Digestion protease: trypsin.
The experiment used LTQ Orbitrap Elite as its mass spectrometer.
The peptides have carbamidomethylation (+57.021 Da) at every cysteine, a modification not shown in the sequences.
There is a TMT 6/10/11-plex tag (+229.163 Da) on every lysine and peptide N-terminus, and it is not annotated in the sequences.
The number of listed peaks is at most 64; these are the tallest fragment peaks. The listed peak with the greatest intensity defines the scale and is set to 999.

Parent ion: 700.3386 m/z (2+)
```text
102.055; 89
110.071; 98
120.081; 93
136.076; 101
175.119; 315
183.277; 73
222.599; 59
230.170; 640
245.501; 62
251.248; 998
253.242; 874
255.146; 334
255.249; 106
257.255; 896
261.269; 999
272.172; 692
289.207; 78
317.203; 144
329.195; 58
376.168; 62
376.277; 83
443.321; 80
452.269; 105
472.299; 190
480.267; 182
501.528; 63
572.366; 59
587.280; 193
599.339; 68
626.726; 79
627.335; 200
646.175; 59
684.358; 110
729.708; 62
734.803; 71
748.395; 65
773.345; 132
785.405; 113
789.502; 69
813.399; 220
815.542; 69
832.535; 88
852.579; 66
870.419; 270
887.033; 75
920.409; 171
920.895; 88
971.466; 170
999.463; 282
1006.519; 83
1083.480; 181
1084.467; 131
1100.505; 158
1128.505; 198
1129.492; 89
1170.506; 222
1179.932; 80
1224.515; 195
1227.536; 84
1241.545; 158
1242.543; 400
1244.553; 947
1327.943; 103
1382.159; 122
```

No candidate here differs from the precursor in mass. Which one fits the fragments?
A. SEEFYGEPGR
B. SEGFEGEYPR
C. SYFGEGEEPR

SYFGEGEEPR, listed as C.

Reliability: confident
Ions assigned:
102.055,immonium E
120.081,immonium F
136.076,immonium Y
175.119,y1
230.170,whole tag
255.146,y2-17
272.172,y2
289.207,a1
317.203,b1
452.269,a2
480.267,b2
587.280,y5
599.339,a3
627.335,b3
684.358,b4
773.345,y7
785.405,a5
813.399,b5
870.419,b6
920.409,y8
971.466,a7
999.463,b7
1083.480,y9
1100.505,a8
1128.505,b8